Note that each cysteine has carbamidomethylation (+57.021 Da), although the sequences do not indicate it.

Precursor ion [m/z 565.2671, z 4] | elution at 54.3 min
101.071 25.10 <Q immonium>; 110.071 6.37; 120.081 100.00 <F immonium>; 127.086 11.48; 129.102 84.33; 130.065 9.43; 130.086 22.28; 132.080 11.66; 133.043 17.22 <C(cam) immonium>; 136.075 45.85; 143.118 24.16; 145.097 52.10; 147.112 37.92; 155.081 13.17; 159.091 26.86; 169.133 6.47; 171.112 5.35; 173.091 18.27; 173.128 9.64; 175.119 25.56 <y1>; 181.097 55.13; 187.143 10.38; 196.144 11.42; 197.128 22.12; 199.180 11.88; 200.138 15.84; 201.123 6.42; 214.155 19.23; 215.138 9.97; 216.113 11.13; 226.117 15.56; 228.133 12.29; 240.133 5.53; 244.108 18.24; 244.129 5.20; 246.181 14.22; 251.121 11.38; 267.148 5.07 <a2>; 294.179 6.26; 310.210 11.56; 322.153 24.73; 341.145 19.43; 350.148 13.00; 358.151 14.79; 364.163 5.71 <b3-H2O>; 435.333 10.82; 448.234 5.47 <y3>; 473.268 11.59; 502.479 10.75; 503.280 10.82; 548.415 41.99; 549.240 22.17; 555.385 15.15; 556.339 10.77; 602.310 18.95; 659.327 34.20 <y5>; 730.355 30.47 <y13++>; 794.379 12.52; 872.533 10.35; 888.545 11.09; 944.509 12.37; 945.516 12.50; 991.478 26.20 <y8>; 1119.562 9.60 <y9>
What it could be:
1) FFSASCVPGADKGQFPNLCR (90%)
PTMs: only the fixed ones
Chemical formula: C99H148N28O29S2
Theoretical neutral mass: 2257.0408 Da
Precursor error: -0.7 ppm
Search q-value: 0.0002
Protein match: Lactotransferrin (LTF, P02788)
Taxon: Homo sapiens
Residues the ladder does not order: F1-V7, P8-D11, G13-F15, P16-N17, L18-C19

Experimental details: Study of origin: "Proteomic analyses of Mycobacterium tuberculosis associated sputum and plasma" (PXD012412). Organisms in this study: Mycobacterium tuberculosis and Homo sapiens. The sample: extract: FASP tryptic digest. Proteins were proteolysed with trypsin. Fragmentation: HCD; instrument: Q Exactive.